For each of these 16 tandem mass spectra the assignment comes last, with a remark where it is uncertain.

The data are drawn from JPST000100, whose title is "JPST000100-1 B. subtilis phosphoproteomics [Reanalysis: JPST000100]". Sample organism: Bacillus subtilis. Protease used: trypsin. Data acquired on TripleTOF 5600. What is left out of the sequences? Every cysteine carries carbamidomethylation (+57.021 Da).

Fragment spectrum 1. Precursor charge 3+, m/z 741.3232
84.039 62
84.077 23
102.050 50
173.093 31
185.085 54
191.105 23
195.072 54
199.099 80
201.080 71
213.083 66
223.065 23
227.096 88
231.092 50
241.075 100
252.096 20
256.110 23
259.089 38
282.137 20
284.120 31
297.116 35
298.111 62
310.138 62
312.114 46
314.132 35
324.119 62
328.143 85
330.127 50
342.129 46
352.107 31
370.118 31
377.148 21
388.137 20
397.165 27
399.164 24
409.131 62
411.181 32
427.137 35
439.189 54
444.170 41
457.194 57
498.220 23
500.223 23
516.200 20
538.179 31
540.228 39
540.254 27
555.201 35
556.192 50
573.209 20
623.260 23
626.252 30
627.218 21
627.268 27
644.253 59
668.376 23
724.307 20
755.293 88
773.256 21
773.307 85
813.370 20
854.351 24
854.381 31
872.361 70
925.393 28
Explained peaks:
191.105,y2
444.170,b4
573.209,b5
644.253,b6
773.307,b7
872.361,b8
173.093,y2-18
297.116,b3-18
555.201,b5-18
556.192,b5-17
626.252,b6-18
627.218,b6-17
755.293,b7-18
854.351,b8-18
925.393,b9-18
330.127,int(EEA)
388.137,int(EEE)
457.194,int(PETE)
First choice: QGEEEAEVAEETAPETETTTA
Probability correct: 0.90
Molecular formula: C89H140N22O44
Monoisotopic mass: 2220.9394 Da
Precursor error: +3.8 ppm
Protein's organism: Bacillus subtilis
Precursor neutral mass: 2220.948 Da

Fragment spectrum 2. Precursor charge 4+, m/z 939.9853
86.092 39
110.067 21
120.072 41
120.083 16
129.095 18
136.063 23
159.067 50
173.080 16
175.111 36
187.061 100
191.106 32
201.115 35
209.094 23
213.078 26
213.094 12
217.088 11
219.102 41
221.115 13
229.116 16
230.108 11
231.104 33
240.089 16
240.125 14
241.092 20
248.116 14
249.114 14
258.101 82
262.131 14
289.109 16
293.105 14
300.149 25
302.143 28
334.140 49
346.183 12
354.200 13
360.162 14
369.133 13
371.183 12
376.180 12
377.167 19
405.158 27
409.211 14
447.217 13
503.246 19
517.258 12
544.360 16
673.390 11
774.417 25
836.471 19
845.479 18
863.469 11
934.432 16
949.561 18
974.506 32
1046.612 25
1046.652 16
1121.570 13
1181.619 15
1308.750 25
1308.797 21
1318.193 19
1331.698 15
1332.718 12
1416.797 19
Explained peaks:
544.360,y4
673.390,y5
836.471,y6
949.561,y7
1046.612,y8
1308.750,y10
1121.570,y18^2+
1318.193,y21^2+
863.469,y13-17^2+
1181.619,y19-17^2+
934.432,b9-18
120.083,Imm-F
First choice: DAAFADIFTAVQQHAVEAERYDYVPLYEIQKR
Probability correct: 0.90
Molecular formula: C171H254N44O52
Monoisotopic mass: 3755.8584 Da
Precursor error: +14.3 ppm
Protein's organism: Bacillus subtilis
Precursor neutral mass: 3755.912 Da

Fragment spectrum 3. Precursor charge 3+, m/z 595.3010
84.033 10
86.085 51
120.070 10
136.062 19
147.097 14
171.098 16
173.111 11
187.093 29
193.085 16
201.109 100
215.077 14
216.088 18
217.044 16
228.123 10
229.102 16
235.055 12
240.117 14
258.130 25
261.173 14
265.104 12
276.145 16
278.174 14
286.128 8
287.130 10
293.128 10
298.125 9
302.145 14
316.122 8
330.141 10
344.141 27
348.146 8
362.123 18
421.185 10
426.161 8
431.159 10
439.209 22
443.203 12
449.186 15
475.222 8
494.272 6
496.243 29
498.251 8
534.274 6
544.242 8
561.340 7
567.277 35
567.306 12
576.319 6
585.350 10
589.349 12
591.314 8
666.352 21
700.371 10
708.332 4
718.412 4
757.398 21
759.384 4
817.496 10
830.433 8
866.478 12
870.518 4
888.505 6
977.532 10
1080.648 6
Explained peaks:
496.243,y4
567.277,y5
666.352,y6
866.478,y8
344.141,b3
First choice: DIDVM(+15.99)SIQSLVAGYEK
Probability correct: 0.90
Molecular formula: C77H126N18O28S
Monoisotopic mass: 1782.8710 Da
Precursor error: +5.7 ppm
Protein's organism: Bacillus subtilis
Precursor neutral mass: 1782.881 Da

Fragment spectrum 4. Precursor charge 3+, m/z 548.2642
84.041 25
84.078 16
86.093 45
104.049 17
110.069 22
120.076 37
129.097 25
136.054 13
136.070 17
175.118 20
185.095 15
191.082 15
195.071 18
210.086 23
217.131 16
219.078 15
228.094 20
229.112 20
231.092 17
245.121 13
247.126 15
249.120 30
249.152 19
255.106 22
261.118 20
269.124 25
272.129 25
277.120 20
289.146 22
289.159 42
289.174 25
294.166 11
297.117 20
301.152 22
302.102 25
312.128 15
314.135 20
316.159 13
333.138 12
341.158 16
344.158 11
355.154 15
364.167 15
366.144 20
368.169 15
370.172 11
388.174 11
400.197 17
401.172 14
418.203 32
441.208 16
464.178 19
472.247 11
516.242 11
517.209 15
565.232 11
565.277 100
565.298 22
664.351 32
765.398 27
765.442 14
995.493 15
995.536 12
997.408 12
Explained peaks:
175.118,y1
289.159,y2
418.203,y3
565.277,y4
664.351,y5
765.398,y6
995.493,y8
400.197,y3-18
401.172,y3-17
517.209,b6-18
First choice: ASGTSMITETVFENR
Probability correct: 0.99
Molecular formula: C68H111N19O26S
Monoisotopic mass: 1641.7668 Da
Precursor error: +2.4 ppm
Protein's organism: Bacillus subtilis
Precursor neutral mass: 1641.771 Da

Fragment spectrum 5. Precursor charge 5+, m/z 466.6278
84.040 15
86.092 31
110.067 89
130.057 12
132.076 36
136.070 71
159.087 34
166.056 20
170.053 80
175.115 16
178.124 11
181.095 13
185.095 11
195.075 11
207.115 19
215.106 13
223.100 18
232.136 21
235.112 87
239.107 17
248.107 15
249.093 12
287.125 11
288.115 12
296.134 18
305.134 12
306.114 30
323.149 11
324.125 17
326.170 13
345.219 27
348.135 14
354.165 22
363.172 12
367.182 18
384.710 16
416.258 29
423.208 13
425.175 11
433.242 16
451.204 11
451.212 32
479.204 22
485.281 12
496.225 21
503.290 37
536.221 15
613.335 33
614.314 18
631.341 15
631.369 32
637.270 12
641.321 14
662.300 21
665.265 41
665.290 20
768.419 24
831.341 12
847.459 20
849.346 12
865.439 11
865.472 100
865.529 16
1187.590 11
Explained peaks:
175.115,y1
232.136,y2
345.219,y3
416.258,y4
503.290,y5
631.341,y6
768.419,y7
384.710,y7^2+
865.472,y8
433.242,y8^2+
1187.590,y11
496.225,b4
662.300,b18^3+
485.281,y5-18
613.335,y6-18
614.314,y6-17
847.459,y8-18
159.087,a1
296.134,int(THG)
324.125,int(HGE)
363.172,int(PHQ)
425.175,int(THGE)
First choice: WATHGEPSYLNAHPHQSALGR
Probability correct: 0.90
Molecular formula: C103H149N33O30
Monoisotopic mass: 2328.1148 Da
Precursor error: -5.2 ppm
Protein's organism: Bacillus subtilis
Precursor neutral mass: 2328.103 Da

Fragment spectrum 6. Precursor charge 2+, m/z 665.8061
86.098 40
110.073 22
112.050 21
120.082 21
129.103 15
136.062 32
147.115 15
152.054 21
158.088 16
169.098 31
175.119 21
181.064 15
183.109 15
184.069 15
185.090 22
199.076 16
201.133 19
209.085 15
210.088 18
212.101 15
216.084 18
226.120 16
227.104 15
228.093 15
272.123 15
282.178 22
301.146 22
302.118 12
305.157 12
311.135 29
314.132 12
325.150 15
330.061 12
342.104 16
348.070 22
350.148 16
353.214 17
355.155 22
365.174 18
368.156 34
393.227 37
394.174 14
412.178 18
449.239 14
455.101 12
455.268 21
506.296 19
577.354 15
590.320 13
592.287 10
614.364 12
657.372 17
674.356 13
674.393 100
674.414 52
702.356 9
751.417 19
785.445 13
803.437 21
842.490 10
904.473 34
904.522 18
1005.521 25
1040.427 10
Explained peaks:
175.119,y1
393.227,y3
506.296,y4
577.354,y5
674.393,y6
803.437,y7
904.473,y8
1005.521,y9
305.157,y2-17
657.372,y6-17
785.445,y7-18
228.093,b3-98
282.178,int(PAI)
353.214,int(PAIA)
86.098,Imm-L/I
120.082,Imm-F
First choice: S(+79.97)GTTTEPAIAFR
Probability correct: 0.50
Alternatives: SGT(+79.97)TTEPAIAFR 0.45
These differ only in where the modification sits.
Protein's organism: Bacillus subtilis
Precursor neutral mass: 1329.598 Da

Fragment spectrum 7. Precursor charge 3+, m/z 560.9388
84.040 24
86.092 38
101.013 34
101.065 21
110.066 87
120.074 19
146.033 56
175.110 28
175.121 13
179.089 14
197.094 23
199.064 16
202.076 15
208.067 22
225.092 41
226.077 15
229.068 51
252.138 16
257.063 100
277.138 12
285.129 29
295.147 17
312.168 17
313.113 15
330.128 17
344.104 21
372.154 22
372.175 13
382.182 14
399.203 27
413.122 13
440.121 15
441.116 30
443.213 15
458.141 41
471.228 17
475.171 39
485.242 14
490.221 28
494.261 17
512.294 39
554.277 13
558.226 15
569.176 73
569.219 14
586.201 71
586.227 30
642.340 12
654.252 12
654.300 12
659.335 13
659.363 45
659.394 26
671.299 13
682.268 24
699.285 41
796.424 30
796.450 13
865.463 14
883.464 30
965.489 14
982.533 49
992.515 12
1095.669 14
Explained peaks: no ion series assigned
First choice: no peptide assigned
Precursor neutral mass: 1679.795 Da

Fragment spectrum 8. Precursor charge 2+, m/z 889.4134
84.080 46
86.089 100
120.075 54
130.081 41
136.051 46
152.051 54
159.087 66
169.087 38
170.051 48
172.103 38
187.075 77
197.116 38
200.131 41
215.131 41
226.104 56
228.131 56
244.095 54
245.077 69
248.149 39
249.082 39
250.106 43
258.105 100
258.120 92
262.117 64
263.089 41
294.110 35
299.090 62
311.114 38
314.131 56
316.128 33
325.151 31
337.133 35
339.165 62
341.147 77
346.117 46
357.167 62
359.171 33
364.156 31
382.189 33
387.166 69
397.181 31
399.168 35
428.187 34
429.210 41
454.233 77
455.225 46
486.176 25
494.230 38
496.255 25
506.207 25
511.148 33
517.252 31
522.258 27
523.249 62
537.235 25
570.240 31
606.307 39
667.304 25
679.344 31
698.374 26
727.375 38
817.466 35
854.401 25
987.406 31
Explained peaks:
263.089,y2
258.120,b2
387.166,b3
727.375,b6
245.077,y2-18
359.171,a3
First choice: AWELNLPAGDLSTM(+15.99)ED
Probability correct: 0.40
Precursor neutral mass: 1776.812 Da

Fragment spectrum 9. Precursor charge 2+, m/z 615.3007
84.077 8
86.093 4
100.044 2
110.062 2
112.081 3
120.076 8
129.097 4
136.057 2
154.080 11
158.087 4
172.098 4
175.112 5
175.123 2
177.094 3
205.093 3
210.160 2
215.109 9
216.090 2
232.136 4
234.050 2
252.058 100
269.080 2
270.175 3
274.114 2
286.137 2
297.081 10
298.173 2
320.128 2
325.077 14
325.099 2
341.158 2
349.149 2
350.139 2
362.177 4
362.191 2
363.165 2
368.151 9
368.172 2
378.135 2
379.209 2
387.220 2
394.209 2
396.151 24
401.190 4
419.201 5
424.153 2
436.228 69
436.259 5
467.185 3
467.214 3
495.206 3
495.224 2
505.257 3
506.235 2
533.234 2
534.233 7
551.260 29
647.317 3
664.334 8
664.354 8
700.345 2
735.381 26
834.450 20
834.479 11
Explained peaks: no ion series assigned
First choice: no confident match
Precursor neutral mass: 1228.587 Da

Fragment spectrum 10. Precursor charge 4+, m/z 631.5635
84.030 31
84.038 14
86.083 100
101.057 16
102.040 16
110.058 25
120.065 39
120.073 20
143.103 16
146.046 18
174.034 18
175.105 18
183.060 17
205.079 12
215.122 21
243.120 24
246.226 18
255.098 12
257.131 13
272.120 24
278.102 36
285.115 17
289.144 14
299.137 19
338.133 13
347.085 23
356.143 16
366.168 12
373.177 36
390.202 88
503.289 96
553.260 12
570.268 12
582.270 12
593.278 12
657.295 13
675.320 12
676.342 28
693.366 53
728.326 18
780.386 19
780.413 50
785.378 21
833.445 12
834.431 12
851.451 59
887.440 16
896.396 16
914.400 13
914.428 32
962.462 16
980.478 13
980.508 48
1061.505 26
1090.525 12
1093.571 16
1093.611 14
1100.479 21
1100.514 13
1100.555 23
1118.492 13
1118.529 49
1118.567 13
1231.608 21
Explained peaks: no ion series assigned
First choice: unknown
Precursor neutral mass: 2522.225 Da

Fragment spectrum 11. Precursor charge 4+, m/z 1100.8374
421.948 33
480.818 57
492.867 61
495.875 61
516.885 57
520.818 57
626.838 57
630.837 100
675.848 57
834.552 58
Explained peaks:
630.837,b12^2+
First choice: LAEKGFEVTGIDLSEEMLSFAQQKVSSSQPILFLQQDMR
Probability correct: 0.60
Precursor neutral mass: 4399.320 Da

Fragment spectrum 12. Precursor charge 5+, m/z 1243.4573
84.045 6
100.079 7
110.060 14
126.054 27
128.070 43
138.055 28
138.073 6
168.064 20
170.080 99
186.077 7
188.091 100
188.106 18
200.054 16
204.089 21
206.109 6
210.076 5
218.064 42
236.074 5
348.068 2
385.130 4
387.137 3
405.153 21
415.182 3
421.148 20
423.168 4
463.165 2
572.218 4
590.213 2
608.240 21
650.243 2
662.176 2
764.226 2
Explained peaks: no ion series assigned
First choice: unassigned
Precursor neutral mass: 6212.250 Da

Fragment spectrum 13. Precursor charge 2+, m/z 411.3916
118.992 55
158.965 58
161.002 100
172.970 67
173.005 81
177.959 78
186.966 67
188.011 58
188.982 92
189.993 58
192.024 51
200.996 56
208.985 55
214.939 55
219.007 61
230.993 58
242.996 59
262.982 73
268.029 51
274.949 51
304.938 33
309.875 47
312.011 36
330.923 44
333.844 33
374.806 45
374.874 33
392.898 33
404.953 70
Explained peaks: no ion series assigned
First choice: none found
Precursor neutral mass: 820.769 Da

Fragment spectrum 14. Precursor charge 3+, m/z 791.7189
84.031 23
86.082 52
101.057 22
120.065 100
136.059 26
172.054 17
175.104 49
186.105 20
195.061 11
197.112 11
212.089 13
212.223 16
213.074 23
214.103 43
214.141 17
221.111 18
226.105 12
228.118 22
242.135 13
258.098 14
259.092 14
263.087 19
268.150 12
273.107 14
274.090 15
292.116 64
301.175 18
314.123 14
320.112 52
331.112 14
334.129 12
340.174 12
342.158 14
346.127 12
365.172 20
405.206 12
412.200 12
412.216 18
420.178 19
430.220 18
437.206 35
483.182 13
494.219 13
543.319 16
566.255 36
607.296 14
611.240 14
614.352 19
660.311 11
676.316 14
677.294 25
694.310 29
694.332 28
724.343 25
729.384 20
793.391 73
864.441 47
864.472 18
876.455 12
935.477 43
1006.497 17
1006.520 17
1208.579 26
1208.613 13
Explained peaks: no ion series assigned
First choice: unidentified
Precursor neutral mass: 2372.135 Da

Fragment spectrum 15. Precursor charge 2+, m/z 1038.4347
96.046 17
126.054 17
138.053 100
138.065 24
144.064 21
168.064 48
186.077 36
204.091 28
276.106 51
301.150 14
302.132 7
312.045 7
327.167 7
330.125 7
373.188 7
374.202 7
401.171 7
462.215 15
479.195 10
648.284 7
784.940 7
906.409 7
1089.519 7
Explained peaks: no ion series assigned
First choice: no reliable match
Precursor neutral mass: 2074.855 Da

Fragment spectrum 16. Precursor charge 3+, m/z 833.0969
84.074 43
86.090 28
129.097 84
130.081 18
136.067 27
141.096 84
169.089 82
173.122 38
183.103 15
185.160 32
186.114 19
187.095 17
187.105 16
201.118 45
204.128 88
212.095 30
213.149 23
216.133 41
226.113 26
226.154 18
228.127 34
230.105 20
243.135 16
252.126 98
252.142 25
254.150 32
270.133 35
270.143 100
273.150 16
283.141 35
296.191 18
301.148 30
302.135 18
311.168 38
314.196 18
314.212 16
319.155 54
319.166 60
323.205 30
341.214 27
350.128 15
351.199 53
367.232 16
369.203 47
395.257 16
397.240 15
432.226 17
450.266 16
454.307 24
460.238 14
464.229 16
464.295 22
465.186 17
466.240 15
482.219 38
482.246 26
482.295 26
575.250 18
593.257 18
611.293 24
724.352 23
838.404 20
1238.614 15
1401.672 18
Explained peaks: no ion series assigned
First choice: no peptide assigned
Precursor neutral mass: 2496.269 Da